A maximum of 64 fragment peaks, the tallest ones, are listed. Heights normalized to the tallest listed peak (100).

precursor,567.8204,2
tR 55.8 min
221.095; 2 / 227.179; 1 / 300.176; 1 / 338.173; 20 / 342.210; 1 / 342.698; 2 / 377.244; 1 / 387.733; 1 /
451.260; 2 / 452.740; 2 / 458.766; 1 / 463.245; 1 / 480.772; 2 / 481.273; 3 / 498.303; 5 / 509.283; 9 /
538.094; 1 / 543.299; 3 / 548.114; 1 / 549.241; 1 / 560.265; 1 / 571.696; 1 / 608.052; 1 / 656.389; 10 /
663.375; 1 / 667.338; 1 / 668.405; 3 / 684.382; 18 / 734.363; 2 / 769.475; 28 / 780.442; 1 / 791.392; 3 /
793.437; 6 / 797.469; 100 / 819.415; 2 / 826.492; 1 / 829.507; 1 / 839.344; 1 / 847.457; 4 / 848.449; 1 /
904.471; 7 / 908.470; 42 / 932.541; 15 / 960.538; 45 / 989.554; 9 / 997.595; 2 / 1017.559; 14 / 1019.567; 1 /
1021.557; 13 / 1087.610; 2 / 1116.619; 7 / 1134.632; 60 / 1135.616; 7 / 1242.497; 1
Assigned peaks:
| m/z | ion |
|---|---|
| 338.173 | y3 +YGV |
| 451.260 | y4 +I |
| 793.437 | y6 +RW |
| 908.470 | y7 +D |
| 1021.557 | y8 +L |
| 227.179 | b2 +IL |
| 342.210 | b3 +D |
| 498.303 | b4 +R |
| 684.382 | b5 +W |
| 342.698 | b5^2+ |
| 797.469 | b6 +I |
| 960.538 | b7 +Y |
| 480.772 | b7^2+ |
| 1017.559 | b8 +G |
| 509.283 | b8^2+ |
| 481.273 | b4-17 |
| 780.442 | b6-17 |
| 656.389 | a5 |
| 769.475 | a6 |
| 932.541 | a7 |
| 989.554 | a8 |
| 1134.632 | precursor |
| 221.095 | internal-YG |
| 300.176 | internal-WI |
Rank 1: ILDRWIYGV
Certainty: 0.99
Modifications: none
Calculated monoisotopic mass: 1133.6233 Da
Matched intensity: 86%
Bonds covered: 8 of 8
Species: Homo sapiens
Stretches of unproven order: none

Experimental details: This sample is of Homo sapiens origin. The study asks how interferon-alpha changes the HLA class I peptide repertoire presented by pancreatic beta cells, relevant to type 1 diabetes. This dataset holds the validation arm: HLA-I-bound peptides eluted from untreated primary human islet preparations from two non-diabetic donors, each injected twice. The analysis was done without digesting the sample with a protease. The instrument was timsTOF SCP.